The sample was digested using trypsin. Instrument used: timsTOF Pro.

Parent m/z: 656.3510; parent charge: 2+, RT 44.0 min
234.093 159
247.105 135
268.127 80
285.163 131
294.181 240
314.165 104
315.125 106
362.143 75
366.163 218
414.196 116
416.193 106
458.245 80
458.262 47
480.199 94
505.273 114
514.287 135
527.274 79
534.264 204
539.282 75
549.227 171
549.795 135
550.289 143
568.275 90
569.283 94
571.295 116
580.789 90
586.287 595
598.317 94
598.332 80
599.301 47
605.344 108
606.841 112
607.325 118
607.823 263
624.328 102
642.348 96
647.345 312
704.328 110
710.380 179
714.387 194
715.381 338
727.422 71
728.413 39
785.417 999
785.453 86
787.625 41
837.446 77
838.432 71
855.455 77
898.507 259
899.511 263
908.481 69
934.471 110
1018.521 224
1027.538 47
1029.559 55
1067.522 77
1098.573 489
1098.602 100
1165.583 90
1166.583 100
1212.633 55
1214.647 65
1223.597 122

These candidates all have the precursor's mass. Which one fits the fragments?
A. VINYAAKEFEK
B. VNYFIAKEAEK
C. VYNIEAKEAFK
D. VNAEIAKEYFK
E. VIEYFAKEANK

(D)
Count the b and y ions that match: 2 for A, 4 for B, 4 for C, 16 for D and 3 for E.

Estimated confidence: near certain
Fragment ions:
| m/z | ion |
|---|---|
| 268.13 | b3-NH3 |
| 294.18 | y2 |
| 414.20 | b4 |
| 505.27 | y8-H2O++ |
| 514.29 | y8++ |
| 527.27 | b5 |
| 549.80 | y9++ |
| 568.28 | y4-H2O |
| 586.29 | y4 |
| 598.32 | b6 |
| 647.35 | precursor-H2O++ |
| 714.39 | y5 |
| 785.42 | y6 |
| 837.45 | b8-H2O |
| 838.43 | b8-NH3 |
| 855.46 | b8 |
| 898.51 | y7 |
| 899.51 | y7 13C |
| 1018.52 | b9 |
| 1027.54 | y8 |
| 1098.57 | y9 |
| 1165.58 | b10 |
| 1166.58 | b10 13C |
| 1212.63 | y10 |